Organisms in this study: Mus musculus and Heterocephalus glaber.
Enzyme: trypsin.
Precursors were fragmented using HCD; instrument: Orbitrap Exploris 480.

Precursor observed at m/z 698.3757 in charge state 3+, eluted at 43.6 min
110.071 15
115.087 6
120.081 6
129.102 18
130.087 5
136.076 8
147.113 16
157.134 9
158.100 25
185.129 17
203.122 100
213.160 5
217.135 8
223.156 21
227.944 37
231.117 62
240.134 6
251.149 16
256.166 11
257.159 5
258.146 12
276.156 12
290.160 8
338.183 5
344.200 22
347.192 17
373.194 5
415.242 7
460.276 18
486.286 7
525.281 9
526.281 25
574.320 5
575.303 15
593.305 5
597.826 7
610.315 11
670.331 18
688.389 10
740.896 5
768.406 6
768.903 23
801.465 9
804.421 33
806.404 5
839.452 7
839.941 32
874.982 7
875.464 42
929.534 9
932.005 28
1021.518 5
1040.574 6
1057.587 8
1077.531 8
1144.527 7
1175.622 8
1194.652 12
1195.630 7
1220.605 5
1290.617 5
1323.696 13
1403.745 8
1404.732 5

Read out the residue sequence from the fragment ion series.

Precursor (3+) at m/z 698.3757: neutral mass 2092.105 Da.

The y ladder begins at 19.018 (water plus a proton) and is read from the C-terminus:
y1 147.113: +128.095 = K
y2 276.156: +129.043 = perhaps E
y3 347.192: +71.036 = A
y4 460.276: +113.084 = L/I
y5 575.303: +115.027 = D
y6 688.389: +113.086 = L/I
y7 801.465: +113.076 = L/I
y8 929.534: +128.069 = Q
y9 1057.587: +128.053 = Q
y10 1194.652: +137.065 = H
y11 1323.696: +129.044 = E
The last y ion falls 769.42 short of MH+, which corresponds to an open gap

b series (read from the N-terminus; start 1.007, a proton):
b2 231.117: +230.110 = a gap that fits E + T, or M + V (order open)
b3 344.200: +113.083 = L/I
b4 415.242: +71.042 = A

From b 415.242, y 1323.696 and the neutral mass: 355.18 = an open gap

Result: <gap 230.110>LA<gap 355.18>EHQQLLDLA<gap 129.043>K, incomplete where a mass is shown. L stands for leucine or isoleucine, which have the same mass.

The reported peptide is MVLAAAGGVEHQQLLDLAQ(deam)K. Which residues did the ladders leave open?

MV accounts for the 230.110 gap (calc. 230.109).
AAGGV accounts for the 355.18 gap (calc. 355.186).
Q(deam) accounts for the 129.043 gap (calc. 129.043).
Peptide mass: 2092.099 Da (calculated).

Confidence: 0.99
Ions assigned:
  110.071 imm(H)
  129.102 y1-H2O
  130.087 y1-NH3
  147.113 y1
  157.134 int(LA-CO)
  185.129 int(LA)
  203.122 a2
  213.160 int(VL)
  231.117 b2
  256.166 int(LAA)
  258.146 y2-H2O
  276.156 y2
  344.200 b3
  347.192 y3
  415.242 b4
  460.276 y4
  575.303 y5
  597.826 y10^2
  688.389 y6
  768.903 y14^2
  801.465 y7
  804.421 y15^2
  839.941 y16^2
  875.464 y17^2
  929.534 y8
  932.005 y18^2
  1040.574 y9-NH3
  1057.587 y9
  1194.652 y10
  1323.696 y11
  1404.732 y12-H2O